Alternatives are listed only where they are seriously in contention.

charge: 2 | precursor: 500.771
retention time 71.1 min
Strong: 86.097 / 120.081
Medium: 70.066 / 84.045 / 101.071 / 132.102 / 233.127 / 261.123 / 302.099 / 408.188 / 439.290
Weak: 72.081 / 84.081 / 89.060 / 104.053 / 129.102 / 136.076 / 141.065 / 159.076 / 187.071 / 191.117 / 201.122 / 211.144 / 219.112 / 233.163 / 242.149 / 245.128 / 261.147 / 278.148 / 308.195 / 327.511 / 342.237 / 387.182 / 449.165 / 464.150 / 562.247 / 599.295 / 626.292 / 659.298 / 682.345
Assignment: GEDIFPPLL
Reliability: 0.95
Modifications: none; Formula: C48H73N9O14; Matched intensity: 68%; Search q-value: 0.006; From protein: Signal transducer and activator of transcription 6 (STAT6, P42226); Organism: Homo sapiens
Matched peaks: 70.066: P immonium | 84.045: E-18 immonium | 86.097: L/I immonium | 120.081: F immonium | 132.102: y1 | 159.076: a2 | 187.071: b2 | 211.144: int PL | 245.128: int FP | 302.099: b3 | 308.195: int PPL | 342.237: y3 | 439.290: y4 | 562.247: b5 | 659.298: b6

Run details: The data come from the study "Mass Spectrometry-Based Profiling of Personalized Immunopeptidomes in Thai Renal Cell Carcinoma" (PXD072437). The analysed material came from Homo sapiens. Recorded for this sample: material: kidney tumour tissue; clinical group: renal cell carcinoma; extract: HLA class I immunopeptides (W6/32 immunoprecipitation); fraction: 10. These are peptides measured without any protease digest. Acquired on Q Exactive HF.